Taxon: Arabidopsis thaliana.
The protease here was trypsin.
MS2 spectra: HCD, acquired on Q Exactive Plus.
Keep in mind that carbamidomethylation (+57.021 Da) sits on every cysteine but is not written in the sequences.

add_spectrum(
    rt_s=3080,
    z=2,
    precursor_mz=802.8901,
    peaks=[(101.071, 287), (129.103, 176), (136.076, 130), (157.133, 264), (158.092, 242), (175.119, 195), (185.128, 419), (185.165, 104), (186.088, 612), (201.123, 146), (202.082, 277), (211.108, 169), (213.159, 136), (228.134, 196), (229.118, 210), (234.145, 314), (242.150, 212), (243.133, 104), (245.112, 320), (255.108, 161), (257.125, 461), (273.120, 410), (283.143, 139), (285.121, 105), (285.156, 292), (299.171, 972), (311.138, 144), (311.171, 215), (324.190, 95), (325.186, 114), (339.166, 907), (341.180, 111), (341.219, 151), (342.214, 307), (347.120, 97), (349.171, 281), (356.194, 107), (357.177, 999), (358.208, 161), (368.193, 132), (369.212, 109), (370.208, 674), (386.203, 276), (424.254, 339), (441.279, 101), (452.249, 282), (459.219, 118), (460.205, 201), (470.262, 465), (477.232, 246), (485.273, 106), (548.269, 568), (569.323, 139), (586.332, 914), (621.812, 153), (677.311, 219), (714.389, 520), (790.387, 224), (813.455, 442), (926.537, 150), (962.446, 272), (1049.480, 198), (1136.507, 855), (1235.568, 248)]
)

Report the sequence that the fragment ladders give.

The neutral mass calculated from the precursor m/z 802.8901 and charge 2+ is 1603.766 Da.

We read the y series from the C-terminus, starting from water plus a proton (19.018):
y2 234.145: +215.127 = maybe K + S; order not shown
y3 349.171: +115.026 = D
y4 477.232: +128.061 = Q
y5 548.269: +71.037 = A
y6 677.311: +129.042 = E
y7 790.387: +113.076 = L/I
y9 962.446: +172.059 = maybe D + G; order not shown
y10 1049.480: +87.034 = S
y11 1136.507: +87.027 = S
y12 1235.568: +99.061 = V
Between the last y ion and the whole peptide (MH+): 369.20 = a gap (residues unknown)

b series read N-terminus first; origin at a proton (1.007):
b2 185.128: +184.121 = maybe A + L/I; order not shown
b3 299.171: +114.043 = N
b4 370.208: +71.037 = A

Partial sequence: {184.121}NAVSS{172.059}LEAQD{215.127}. Each L may be isoleucine.

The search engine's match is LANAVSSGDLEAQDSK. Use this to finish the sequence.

184.121: LA, 184.121 by calculation
172.059: GD, 172.048 by calculation
215.127: SK, 215.127 by calculation
Total: 1603.769 Da calculated, 1603.766 Da from the precursor.

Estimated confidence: almost certain
Interpreted peaks: 101.071 -> imm. Q; 129.103 -> y1-18; 157.133 -> a2; 185.128 -> b2; 234.145 -> y2; 257.125 -> int(ANA); 285.156 -> int(NAV); 299.171 -> b3; 342.214 -> a4; 347.120 -> int(SSGD); 349.171 -> y3; 356.194 -> int(ANAV); 370.208 -> b4; 452.249 -> b5-17; 459.219 -> y4-18; 460.205 -> y4-17; 477.232 -> y4; 548.269 -> y5; 677.311 -> y6; 790.387 -> y7; 962.446 -> y9; 1049.480 -> y10; 1136.507 -> y11; 1235.568 -> y12